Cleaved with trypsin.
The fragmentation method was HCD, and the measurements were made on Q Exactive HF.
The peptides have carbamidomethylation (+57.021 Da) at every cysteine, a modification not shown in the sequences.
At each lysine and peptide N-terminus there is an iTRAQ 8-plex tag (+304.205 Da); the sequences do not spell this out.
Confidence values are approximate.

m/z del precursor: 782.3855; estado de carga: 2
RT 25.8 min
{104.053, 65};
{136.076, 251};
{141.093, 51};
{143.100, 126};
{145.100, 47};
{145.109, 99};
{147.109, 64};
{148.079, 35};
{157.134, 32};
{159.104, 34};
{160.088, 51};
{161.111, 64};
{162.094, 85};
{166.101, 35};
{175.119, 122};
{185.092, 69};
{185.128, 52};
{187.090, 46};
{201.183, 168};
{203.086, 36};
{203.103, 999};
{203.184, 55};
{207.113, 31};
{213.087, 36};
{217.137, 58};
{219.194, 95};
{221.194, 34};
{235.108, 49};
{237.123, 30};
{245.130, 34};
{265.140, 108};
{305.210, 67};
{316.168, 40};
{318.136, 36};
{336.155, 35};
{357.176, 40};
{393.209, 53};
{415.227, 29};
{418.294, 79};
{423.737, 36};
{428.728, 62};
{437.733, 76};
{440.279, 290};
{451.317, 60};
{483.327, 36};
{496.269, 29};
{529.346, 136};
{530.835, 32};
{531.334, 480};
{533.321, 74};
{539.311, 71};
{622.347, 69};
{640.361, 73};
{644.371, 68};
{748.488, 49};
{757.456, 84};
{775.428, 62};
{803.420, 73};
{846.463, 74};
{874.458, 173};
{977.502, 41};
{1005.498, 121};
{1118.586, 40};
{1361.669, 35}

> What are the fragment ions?
203.103 y2; 440.279 a1; 136.076 imm Y; 874.458 b5; 1005.498 b6; 846.463 a5; 803.420 b4; 640.361 b3; 539.311 b2; 185.092 y2-H2O; 622.347 b3-H2O; 305.210 intact tag; 104.053 imm M; 775.428 a4; 217.137 int ML-CO; 185.128 int LA; 235.108 int YA; 977.502 a6; 316.168 int AML; 357.176 int LAGD; 1118.586 b7; 203.086 int AM; 213.087 int DP; 1361.669 b10; 336.155 int ATY; 245.130 int ML; 157.134 int LA-CO; 207.113 int YA-CO

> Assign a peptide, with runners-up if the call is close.
YATYAMLAGDPS (99%)

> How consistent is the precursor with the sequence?
Calculation gives m/z 782.3870, hence an error of -1.9 ppm.

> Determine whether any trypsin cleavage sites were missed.
None present.